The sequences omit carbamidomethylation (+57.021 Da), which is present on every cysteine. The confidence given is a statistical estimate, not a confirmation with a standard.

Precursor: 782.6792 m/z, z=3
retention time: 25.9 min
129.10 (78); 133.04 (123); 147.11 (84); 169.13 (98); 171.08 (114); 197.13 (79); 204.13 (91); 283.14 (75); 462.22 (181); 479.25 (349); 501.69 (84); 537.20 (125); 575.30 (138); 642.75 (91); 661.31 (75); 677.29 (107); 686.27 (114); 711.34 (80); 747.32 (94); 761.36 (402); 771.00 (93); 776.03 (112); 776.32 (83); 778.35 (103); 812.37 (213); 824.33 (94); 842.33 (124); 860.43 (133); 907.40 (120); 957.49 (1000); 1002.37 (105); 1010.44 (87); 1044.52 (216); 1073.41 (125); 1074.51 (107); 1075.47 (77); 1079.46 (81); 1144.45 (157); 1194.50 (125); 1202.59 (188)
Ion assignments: 147.11 (y1 +K) | 462.22 (y4 +GEE) | 575.30 (y5 +I) | 761.36 (y7 +GE) | 860.43 (y8 +V) | 957.49 (y9 +P) | 479.25 (y9^2+) | 1044.52 (y10 +S) | 1202.59 (y12 +GT) | 842.33 (b7) | 1002.37 (b8 +C) | 501.69 (b8^2+) | 1073.41 (b9 +A) | 537.20 (b9^2+) | 1144.45 (b10 +A) | 129.10 (y1-18) | 824.33 (b7-18) | 642.75 (b12-18^2+) | 686.27 (b13-18^2+) | 169.13 (PV-28 internal) | 197.13 (PV internal) | 133.04 (immonium C(cam))
Hits:
- EMEHN[Deamidated]TVCAAGTSPVGEIGEEK: good
Mods: deamidation on N5; Chemical formula: C95H152N26O39S2; Monoisotopic mass: 2345.0151 Da; Precursor error: +0.3 ppm; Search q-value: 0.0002; Source protein: Protein SON (SON, P18583); Organism: Homo sapiens; Order not fixed by the main ion series: E1-V7, G11-T12, G16-E17, G19-E21

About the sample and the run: The sample under study is from Homo sapiens. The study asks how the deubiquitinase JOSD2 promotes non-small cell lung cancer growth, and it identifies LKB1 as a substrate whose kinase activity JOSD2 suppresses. Recorded for this sample: material: cell lysate affinity pull-down. The protein sample was treated with trypsin for digestion. Mass spectrometer Q Exactive Plus, fragmentation HCD.